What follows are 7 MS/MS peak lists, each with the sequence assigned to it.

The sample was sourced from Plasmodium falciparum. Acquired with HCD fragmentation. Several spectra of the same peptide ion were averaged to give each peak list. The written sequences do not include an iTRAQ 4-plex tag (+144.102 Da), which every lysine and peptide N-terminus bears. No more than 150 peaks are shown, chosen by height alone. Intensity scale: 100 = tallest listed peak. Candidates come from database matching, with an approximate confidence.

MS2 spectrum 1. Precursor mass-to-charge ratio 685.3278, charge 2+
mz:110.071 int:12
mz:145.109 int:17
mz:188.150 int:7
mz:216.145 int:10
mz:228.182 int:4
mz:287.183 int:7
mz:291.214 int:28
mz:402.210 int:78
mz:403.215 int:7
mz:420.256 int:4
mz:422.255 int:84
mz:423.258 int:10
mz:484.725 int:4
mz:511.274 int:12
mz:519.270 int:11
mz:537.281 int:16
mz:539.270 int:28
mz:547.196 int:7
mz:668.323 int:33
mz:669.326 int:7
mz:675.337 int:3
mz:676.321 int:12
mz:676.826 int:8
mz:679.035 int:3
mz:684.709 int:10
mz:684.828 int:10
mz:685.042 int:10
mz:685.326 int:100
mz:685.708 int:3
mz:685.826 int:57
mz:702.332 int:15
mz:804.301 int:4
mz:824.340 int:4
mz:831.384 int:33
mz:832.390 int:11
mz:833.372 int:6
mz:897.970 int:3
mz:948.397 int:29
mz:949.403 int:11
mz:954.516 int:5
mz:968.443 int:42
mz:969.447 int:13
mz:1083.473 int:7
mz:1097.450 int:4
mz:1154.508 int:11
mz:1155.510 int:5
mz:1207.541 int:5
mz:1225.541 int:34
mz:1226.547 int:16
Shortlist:
#1 AADHYMDMK: 0.99
Mods: only the fixed ones
Fragment annotation: 291.214 [y1], 422.255 [y2], 537.281 [y3], 668.323 [y4], 831.384 [y5], 968.443 [y6], 484.725 [y6++], 1083.473 [y7], 1154.508 [y8], 216.145 [b1], 287.183 [b2], 402.210 [b3], 539.270 [b4], 702.332 [b5], 833.372 [b6], 948.397 [b7], 519.270 [y3-H2O], 188.150 [a1], 511.274 [a4], 676.321 [p-H2O++], 685.326 [p++], 547.196 [int(DHYM)], 110.071 [immonium H], 145.109 [cleaved tag], 403.215 [b3 M+1], 423.258 [y2 M+1], 669.326 [y4 M+1], 676.826 [p-H2O++ M+1], 685.826 [p++ M+1], 832.390 [y5 M+1], 949.403 [b7 M+1], 969.447 [y6 M+1], 1155.510 [y8 M+1]

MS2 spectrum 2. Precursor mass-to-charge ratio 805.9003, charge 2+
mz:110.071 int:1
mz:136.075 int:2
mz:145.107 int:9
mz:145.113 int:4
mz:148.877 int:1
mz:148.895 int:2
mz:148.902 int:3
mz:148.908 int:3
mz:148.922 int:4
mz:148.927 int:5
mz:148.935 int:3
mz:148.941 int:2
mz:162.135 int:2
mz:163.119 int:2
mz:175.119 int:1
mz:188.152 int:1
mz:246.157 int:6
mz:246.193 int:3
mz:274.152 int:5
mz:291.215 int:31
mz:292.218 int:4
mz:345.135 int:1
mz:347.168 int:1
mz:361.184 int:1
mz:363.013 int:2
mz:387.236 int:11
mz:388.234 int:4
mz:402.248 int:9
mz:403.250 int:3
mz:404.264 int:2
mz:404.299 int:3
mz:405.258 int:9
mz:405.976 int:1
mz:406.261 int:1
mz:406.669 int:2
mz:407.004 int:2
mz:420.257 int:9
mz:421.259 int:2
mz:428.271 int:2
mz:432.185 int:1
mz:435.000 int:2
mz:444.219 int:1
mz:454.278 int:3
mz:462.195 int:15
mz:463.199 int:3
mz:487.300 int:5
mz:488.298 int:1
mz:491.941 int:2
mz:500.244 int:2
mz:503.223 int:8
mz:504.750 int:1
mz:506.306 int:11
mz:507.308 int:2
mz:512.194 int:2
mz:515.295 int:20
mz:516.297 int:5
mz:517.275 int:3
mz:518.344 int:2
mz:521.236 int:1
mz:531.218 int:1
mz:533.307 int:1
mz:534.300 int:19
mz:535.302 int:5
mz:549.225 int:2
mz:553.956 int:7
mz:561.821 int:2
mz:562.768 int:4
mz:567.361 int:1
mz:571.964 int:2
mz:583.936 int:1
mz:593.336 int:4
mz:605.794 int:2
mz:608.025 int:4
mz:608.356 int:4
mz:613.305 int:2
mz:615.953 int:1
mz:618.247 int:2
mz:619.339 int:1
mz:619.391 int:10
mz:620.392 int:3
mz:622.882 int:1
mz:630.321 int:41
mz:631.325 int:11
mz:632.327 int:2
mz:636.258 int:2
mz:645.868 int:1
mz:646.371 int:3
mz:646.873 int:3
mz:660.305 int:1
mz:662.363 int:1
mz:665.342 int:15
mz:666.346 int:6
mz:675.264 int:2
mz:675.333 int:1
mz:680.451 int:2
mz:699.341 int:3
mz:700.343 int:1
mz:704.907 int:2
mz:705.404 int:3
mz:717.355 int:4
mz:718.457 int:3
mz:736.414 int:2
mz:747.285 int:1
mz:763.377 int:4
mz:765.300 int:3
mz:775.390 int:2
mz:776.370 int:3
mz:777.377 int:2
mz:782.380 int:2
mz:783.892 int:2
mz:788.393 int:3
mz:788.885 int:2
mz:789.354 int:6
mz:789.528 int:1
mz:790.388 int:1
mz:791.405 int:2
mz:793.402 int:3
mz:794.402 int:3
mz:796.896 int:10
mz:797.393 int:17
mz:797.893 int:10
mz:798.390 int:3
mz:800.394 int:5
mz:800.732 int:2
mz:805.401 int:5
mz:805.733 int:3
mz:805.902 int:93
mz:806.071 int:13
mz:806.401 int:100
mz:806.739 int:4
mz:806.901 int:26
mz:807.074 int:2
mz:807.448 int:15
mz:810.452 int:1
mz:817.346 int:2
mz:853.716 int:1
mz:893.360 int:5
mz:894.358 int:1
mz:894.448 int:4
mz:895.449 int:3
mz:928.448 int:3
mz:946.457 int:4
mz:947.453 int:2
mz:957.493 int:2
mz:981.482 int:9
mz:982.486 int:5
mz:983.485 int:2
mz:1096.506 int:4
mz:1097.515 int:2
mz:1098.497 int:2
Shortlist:
#1 ELQDSTQMNEK: 0.99
Mods: only the fixed ones
Fragment annotation: 291.215 [y1], 420.257 [y2], 534.300 [y3], 665.342 [y4], 793.402 [y5], 894.448 [y6], 981.482 [y7], 1096.506 [y8], 274.152 [b1], 387.236 [b2], 515.295 [b3], 630.321 [b4], 717.355 [b5], 946.457 [b7], 402.248 [y2-H2O], 516.297 [y3-H2O], 517.275 [y3-NH3], 775.390 [y5-H2O], 776.370 [y5-NH3], 699.341 [b5-H2O], 800.394 [b6-H2O], 928.448 [b7-H2O], 246.157 [a1], 487.300 [a3], 796.896 [p-H2O++], 797.393 [p-NH3++], 805.902 [p++], 145.107 [cleaved tag], 292.218 [y1 M+1], 388.234 [b2 M+1], 403.250 [y2-H2O M+1], 421.259 [y2 M+1], 488.298 [a3 M+1], 535.302 [y3 M+1], 631.325 [b4 M+1], 632.327 [b4 M+2], 666.346 [y4 M+1], 700.343 [b5-H2O M+1], 777.377 [y5-NH3 M+1], 794.402 [y5 M+1], 797.893 [p-NH3++ M+1], 798.390 [p-NH3++ M+2], 806.401 [p++ M+1], 806.901 [p++ M+2], 895.449 [y6 M+1], 947.453 [b7 M+1], 982.486 [y7 M+1], 983.485 [y7 M+2], 1097.515 [y8 M+1]

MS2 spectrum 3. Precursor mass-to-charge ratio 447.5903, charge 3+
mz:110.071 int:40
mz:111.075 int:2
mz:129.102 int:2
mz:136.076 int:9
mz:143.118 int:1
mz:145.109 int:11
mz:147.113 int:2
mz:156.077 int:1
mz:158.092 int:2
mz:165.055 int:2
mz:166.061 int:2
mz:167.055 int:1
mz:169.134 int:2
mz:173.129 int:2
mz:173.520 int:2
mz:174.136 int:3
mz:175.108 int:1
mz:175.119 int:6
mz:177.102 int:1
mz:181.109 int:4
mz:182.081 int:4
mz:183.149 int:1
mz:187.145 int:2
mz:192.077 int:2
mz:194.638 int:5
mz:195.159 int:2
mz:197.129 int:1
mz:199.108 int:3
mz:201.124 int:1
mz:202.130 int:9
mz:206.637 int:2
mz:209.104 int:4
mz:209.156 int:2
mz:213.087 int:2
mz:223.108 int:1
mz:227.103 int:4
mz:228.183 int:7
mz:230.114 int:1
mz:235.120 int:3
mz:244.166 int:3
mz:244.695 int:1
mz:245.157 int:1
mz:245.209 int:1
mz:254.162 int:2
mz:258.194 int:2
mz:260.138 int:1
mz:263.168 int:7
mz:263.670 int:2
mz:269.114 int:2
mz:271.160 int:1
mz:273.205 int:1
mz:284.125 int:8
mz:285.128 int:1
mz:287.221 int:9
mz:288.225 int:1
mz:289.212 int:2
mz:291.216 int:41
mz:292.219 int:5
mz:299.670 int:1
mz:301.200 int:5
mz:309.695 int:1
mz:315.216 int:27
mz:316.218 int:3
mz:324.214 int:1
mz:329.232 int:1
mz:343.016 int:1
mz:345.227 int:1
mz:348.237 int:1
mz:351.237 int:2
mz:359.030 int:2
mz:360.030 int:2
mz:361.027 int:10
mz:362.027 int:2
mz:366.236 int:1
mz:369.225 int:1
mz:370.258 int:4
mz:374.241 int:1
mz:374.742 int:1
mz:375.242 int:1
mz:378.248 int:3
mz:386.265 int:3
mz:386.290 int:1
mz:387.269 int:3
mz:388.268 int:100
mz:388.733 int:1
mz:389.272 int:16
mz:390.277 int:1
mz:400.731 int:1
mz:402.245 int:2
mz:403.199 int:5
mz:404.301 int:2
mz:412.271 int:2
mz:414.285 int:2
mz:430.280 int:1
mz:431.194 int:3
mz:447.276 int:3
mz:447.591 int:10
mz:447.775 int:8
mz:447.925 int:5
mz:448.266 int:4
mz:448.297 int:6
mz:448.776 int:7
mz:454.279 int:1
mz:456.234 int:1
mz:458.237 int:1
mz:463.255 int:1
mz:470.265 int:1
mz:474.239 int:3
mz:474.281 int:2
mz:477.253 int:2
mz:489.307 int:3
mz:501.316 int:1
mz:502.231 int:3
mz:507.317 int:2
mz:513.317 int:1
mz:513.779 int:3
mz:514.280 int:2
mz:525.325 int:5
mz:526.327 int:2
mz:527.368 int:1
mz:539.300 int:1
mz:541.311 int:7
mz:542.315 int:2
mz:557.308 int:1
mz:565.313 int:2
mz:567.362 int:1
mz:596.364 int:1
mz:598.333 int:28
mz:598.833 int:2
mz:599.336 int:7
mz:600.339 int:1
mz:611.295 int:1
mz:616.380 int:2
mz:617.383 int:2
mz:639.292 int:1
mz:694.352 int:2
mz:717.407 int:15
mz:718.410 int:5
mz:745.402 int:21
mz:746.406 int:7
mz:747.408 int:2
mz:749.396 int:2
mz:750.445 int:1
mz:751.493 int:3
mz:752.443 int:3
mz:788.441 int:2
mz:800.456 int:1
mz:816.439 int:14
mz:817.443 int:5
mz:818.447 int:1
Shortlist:
#1 GLPEGFAHPK: 0.99
Mods: only the fixed ones
Fragment annotation: 291.216 [y1], 388.268 [y2], 194.638 [y2++], 525.325 [y3], 263.168 [y3++], 596.364 [y4], 800.456 [y6], 400.731 [y6++], 513.779 [y8++], 202.130 [b1], 315.216 [b2], 412.271 [b3], 541.311 [b4], 598.333 [b5], 745.402 [b6], 816.439 [b7], 477.253 [b8++], 273.205 [y1-H2O], 370.258 [y2-H2O], 507.317 [y3-H2O], 174.136 [a1], 287.221 [a2], 513.317 [a4], 717.407 [a6], 788.441 [a7], 447.591 [p+++], 181.109 [int(AH-CO)], 199.108 [int(PE-CO)], 209.104 [int(AH)], 227.103 [int(PE)], 235.120 [int(HP)], 284.125 [int(PEG)], 431.194 [int(PEGF)], 502.231 [int(PEGFA)], 639.292 [int(PEGFAH)], 110.071 [immonium H], 145.109 [cleaved tag], 111.075 [immonium H M+1], 263.670 [y3++ M+1], 285.128 [int(PEG) M+1], 288.225 [a2 M+1], 292.219 [y1 M+1], 316.218 [b2 M+1], 389.272 [y2 M+1], 390.277 [y2 M+2], 447.925 [p+++ M+1], 448.266 [p+++ M+2], 514.280 [y8++ M+1], 526.327 [y3 M+1], 542.315 [b4 M+1], 599.336 [b5 M+1], 600.339 [b5 M+2], 718.410 [a6 M+1], 746.406 [b6 M+1], 747.408 [b6 M+2], 817.443 [b7 M+1], 818.447 [b7 M+2]

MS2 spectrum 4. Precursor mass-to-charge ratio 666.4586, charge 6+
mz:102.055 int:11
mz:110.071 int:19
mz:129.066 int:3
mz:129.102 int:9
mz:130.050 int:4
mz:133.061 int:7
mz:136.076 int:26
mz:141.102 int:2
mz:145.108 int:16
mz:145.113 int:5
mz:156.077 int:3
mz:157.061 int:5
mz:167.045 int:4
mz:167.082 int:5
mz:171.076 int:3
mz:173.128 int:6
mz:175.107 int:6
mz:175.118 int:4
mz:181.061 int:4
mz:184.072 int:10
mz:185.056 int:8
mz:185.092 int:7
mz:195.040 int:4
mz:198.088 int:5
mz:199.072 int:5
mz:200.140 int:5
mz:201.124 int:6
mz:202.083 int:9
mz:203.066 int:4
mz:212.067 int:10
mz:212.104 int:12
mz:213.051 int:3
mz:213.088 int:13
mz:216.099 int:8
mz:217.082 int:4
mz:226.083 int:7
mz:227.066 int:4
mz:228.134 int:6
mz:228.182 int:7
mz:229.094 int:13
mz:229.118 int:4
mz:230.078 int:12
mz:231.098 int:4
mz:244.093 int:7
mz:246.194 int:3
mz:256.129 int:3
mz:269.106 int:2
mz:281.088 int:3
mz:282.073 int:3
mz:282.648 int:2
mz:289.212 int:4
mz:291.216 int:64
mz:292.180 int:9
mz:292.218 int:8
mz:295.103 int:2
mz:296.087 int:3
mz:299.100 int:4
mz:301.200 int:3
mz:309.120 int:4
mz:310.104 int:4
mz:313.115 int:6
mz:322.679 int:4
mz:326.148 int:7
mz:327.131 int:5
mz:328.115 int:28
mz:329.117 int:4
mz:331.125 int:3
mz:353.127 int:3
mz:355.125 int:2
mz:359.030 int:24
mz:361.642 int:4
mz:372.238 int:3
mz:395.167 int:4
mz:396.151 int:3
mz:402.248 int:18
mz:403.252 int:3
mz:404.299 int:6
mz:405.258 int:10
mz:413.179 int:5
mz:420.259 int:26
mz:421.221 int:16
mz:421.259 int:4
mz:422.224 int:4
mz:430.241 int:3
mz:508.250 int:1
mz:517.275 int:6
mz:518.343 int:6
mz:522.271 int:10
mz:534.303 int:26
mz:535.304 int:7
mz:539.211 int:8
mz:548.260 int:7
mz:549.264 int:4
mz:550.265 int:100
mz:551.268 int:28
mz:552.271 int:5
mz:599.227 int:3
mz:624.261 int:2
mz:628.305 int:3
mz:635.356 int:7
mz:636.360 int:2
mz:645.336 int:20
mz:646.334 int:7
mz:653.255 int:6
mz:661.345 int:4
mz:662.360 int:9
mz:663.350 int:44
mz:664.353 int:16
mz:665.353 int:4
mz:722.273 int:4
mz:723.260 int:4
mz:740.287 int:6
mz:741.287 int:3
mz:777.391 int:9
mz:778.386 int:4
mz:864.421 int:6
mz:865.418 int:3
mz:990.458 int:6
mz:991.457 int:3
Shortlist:
#1 FEEIPDDPNNSLDNTENSEHMNTNNNSDQNEK: 0.90
Mods: only the fixed ones
Fragment annotation: 291.216 [y1], 420.259 [y2], 534.303 [y3], 662.360 [y4], 777.391 [y5], 864.421 [y6], 292.180 [b1], 421.221 [b2], 550.265 [b3], 663.350 [b4], 990.458 [b7], 402.248 [y2-H2O], 517.275 [y3-NH3], 322.679 [y4-H2O++], 645.336 [b4-H2O], 522.271 [a3], 635.356 [a4], 173.128 [int(SL-CO)], 184.072 [int(NS-H2O)], 185.056 [int(SD-H2O)], 185.092 [int(PD-CO)], 198.088 [int(NT-H2O)], 199.072 [int(SE-H2O)], 201.124 [int(SL)], 202.083 [int(NS)], 203.066 [int(SD)], 212.104 [int(PN)], 213.088 [int(PD)], 216.099 [int(NT)], 217.082 [int(SE)], 226.083 [int(EN-H2O)], 229.094 [int(NN)], 229.118 [int(LD)], 230.078 [int(DN)], 231.098 [int(TE)], 244.093 [int(EN)], 269.106 [int(HM)], 313.115 [int(DNT-H2O)], 326.148 [int(PNN)], 327.131 [int(DPN)], 328.115 [int(PDD)], 331.125 [int(DNT)], 413.179 [int(PNNS)], 539.211 [int(PDDPN)], 653.255 [int(PDDPNN)], 102.055 [immonium E], 110.071 [immonium H], 145.108 [cleaved tag], 292.218 [y1 M+1], 329.117 [int(PDD) M+1], 403.252 [y2-H2O M+1], 421.259 [y2 M+1], 422.224 [b2 M+1], 535.304 [y3 M+1], 551.268 [b3 M+1], 552.271 [b3 M+2], 636.360 [a4 M+1], 646.334 [b4-H2O M+1], 664.353 [b4 M+1], 665.353 [b4 M+2], 778.386 [y5 M+1], 865.418 [y6 M+1], 991.457 [b7 M+1]

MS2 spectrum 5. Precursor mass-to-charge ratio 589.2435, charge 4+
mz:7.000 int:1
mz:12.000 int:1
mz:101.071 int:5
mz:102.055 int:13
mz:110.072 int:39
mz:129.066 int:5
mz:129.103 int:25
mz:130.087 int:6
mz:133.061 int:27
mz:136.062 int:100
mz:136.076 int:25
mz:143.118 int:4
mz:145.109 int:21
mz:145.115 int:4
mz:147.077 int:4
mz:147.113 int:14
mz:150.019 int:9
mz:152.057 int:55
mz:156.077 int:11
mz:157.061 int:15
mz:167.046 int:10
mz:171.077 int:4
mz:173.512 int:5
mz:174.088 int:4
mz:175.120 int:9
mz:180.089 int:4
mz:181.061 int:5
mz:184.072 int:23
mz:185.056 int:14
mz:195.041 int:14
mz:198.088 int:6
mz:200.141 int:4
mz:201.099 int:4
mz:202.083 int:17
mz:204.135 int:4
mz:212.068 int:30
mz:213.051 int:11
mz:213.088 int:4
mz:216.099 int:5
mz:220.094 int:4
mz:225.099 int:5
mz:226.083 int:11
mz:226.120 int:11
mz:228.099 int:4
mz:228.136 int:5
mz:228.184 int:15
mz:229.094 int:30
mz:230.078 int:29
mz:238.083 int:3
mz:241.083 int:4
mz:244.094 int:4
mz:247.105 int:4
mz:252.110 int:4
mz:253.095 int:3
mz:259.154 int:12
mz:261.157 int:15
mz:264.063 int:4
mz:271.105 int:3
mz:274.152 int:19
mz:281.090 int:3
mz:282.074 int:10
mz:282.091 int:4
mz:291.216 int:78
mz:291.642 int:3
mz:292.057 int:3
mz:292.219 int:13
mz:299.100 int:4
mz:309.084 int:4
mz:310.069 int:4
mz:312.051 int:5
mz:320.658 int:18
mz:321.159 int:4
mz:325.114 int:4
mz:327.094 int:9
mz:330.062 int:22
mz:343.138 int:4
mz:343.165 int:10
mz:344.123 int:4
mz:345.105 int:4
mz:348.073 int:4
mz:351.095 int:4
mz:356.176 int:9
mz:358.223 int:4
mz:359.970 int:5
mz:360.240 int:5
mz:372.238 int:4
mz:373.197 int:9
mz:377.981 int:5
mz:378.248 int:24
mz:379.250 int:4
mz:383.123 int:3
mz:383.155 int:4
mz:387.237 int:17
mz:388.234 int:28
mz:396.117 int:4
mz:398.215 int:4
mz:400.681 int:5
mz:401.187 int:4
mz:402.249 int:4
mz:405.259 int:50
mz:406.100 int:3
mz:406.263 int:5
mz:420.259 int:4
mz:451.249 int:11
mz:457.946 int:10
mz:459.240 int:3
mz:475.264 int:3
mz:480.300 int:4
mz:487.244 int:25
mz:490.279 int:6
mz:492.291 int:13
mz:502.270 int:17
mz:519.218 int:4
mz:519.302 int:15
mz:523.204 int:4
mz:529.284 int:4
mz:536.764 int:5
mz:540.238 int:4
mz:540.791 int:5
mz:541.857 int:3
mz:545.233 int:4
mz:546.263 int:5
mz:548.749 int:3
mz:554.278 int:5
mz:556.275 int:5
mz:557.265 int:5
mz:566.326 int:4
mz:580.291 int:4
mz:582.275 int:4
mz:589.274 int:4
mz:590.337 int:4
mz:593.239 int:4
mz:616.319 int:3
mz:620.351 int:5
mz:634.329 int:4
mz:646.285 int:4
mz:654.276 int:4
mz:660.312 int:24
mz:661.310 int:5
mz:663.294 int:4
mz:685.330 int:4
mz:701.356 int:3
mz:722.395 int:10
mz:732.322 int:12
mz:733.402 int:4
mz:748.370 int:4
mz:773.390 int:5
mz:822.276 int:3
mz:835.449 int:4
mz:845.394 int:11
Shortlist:
#1 EIDS[+79.9663]NDDNNNHNDNNNK: 0.99
Mods: phosphorylation on S4
Fragment annotation: 291.216 [y1], 405.259 [y2], 519.302 [y3], 748.370 [y5], 557.265 [y8++], 274.152 [b1], 387.237 [b2], 502.270 [b3], 388.234 [y2-NH3], 616.319 [y4-NH3], 845.394 [y6-NH3], 548.749 [y8-NH3++], 685.330 [b5-H3PO4], 343.138 [int(NNN)], 344.123 [int(DNN)], 345.105 [int(NDD)], 396.117 [int(IDS[+79.9663])], 102.055 [immonium E], 110.072 [immonium H], 145.109 [cleaved tag], 292.219 [y1 M+1], 406.263 [y2 M+1]

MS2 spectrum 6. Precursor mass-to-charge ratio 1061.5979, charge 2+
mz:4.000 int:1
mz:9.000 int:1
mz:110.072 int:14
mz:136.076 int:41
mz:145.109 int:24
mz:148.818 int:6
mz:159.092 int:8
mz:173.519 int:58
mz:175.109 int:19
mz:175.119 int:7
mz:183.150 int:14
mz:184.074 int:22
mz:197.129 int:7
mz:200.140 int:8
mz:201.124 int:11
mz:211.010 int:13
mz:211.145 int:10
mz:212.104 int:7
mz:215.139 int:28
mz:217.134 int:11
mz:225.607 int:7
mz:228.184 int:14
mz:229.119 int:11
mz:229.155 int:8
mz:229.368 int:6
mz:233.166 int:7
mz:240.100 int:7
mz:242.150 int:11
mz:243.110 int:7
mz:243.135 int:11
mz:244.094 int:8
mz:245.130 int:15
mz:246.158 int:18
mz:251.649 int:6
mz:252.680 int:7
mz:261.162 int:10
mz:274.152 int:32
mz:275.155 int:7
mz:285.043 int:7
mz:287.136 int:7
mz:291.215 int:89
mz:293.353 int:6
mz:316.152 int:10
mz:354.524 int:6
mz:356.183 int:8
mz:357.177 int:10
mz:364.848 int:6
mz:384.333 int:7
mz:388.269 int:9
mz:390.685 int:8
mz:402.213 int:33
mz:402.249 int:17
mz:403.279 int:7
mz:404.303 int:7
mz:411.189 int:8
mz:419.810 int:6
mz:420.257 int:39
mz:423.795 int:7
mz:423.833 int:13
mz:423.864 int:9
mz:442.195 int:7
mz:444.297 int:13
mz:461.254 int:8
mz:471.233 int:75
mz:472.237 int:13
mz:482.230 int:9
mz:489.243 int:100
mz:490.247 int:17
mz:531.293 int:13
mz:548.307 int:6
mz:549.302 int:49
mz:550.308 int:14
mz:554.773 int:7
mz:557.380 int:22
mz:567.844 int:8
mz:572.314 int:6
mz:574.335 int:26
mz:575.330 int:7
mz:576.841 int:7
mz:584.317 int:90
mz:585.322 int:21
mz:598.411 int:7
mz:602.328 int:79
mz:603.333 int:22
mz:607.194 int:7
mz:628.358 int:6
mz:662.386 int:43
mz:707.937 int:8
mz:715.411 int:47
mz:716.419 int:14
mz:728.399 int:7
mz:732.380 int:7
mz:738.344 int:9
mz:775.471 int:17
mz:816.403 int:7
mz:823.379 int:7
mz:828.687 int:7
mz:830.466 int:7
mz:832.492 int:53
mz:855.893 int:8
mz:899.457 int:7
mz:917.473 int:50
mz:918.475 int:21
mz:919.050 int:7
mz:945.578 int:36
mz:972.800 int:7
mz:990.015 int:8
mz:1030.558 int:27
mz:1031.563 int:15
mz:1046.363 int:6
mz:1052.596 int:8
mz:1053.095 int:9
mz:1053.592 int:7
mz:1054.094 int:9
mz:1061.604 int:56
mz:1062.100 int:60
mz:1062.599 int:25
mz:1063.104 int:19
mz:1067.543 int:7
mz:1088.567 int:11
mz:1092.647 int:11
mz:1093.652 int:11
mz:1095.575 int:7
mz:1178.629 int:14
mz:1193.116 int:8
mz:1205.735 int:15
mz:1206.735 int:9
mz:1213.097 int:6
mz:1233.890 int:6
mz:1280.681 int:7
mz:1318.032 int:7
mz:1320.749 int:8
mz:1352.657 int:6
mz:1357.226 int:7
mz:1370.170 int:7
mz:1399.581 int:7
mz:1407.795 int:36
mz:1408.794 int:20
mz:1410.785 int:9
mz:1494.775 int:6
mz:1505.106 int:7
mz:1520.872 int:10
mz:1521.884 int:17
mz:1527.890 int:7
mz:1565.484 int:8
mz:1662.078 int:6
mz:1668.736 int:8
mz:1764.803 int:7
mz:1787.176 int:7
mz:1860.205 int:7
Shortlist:
#1 EQSIISDLFLGLIEEK: 0.99
Mods: only the fixed ones
Fragment annotation: 291.215 [y1], 420.257 [y2], 549.302 [y3], 662.386 [y4], 775.471 [y5], 832.492 [y6], 945.578 [y7], 1092.647 [y8], 1205.735 [y9], 1320.749 [y10], 1407.795 [y11], 1520.872 [y12], 274.152 [b1], 402.213 [b2], 489.243 [b3], 602.328 [b4], 715.411 [b5], 917.473 [b7], 1030.558 [b8], 402.249 [y2-H2O], 531.293 [y3-H2O], 471.233 [b3-H2O], 584.317 [b4-H2O], 899.457 [b7-H2O], 246.158 [a1], 461.254 [a3], 574.335 [a4], 1052.596 [p-H2O++], 1061.604 [p++], 201.124 [int(SI)], 215.139 [int(IE-CO)], 229.119 [int(DL)], 233.166 [int(LF-CO)], 243.135 [int(IE)], 261.162 [int(LF)], 316.152 [int(ISD)], 145.109 [cleaved tag], 275.155 [b1 M+1], 472.237 [b3-H2O M+1], 490.247 [b3 M+1], 550.308 [y3 M+1], 575.330 [a4 M+1], 585.322 [b4-H2O M+1], 603.333 [b4 M+1], 716.419 [b5 M+1], 918.475 [b7 M+1], 1031.563 [b8 M+1], 1053.095 [p-H2O++ M+1], 1053.592 [p-H2O++ M+2], 1054.094 [p-H2O++ M+3], 1062.100 [p++ M+1], 1062.599 [p++ M+2], 1063.104 [p++ M+3], 1093.652 [y8 M+1], 1206.735 [y9 M+1], 1408.794 [y11 M+1], 1521.884 [y12 M+1]

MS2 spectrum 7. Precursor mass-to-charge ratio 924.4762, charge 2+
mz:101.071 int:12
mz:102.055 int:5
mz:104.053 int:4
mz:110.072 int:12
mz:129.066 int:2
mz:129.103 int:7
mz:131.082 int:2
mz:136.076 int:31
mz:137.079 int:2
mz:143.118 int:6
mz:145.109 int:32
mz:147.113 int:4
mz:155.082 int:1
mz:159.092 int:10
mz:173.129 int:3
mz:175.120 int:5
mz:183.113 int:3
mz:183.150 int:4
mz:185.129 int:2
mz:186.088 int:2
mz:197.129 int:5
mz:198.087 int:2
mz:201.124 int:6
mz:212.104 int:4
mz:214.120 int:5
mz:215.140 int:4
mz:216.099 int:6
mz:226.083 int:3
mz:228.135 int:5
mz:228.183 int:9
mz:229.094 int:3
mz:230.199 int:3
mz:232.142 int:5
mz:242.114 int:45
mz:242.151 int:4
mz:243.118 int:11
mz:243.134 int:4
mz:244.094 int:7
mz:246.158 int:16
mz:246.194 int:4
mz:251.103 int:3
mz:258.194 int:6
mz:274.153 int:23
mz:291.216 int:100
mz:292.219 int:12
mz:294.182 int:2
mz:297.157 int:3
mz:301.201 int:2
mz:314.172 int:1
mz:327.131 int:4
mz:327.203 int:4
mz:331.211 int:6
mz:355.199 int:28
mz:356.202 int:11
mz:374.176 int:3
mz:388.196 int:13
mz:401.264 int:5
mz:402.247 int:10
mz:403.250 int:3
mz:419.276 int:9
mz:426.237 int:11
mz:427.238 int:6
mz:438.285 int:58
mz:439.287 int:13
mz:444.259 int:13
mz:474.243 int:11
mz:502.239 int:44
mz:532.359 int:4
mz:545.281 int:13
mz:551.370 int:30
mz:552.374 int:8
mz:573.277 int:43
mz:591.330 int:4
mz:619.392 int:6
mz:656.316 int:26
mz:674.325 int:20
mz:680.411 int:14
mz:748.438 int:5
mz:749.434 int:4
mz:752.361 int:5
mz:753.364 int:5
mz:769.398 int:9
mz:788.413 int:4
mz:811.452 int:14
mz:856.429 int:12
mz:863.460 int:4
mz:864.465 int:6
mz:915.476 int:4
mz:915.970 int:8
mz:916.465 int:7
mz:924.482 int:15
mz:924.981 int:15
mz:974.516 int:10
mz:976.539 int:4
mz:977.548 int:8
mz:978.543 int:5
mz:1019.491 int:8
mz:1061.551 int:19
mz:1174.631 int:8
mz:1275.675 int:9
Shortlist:
#1 ENNATLSYMELFK: 0.99
Mods: only the fixed ones
Fragment annotation: 291.216 [y1], 438.285 [y2], 551.370 [y3], 680.411 [y4], 811.452 [y5], 974.516 [y6], 1061.551 [y7], 1174.631 [y8], 1275.675 [y9], 274.153 [b1], 388.196 [b2], 502.239 [b3], 573.277 [b4], 674.325 [b5], 656.316 [b5-H2O], 769.398 [b6-H2O], 856.429 [b7-H2O], 1019.491 [b8-H2O], 246.158 [a1], 474.243 [a3], 545.281 [a4], 915.476 [p-H2O++], 915.970 [p-NH3++], 924.482 [p++], 173.129 [int(LS-CO)], 183.113 [int(LS-H2O)], 186.088 [int(NA)], 197.129 [int(TL-H2O)], 201.124 [int(LS)], 215.140 [int(TL)], 229.094 [int(NN)], 243.134 [int(EL)], 251.103 [int(SY)], 374.176 [int(MEL)], 102.055 [immonium E], 104.053 [immonium M], 136.076 [immonium Y], 145.109 [cleaved tag], 137.079 [immonium Y M+1], 292.219 [y1 M+1], 439.287 [y2 M+1], 552.374 [y3 M+1], 916.465 [p-NH3++ M+1], 924.981 [p++ M+1]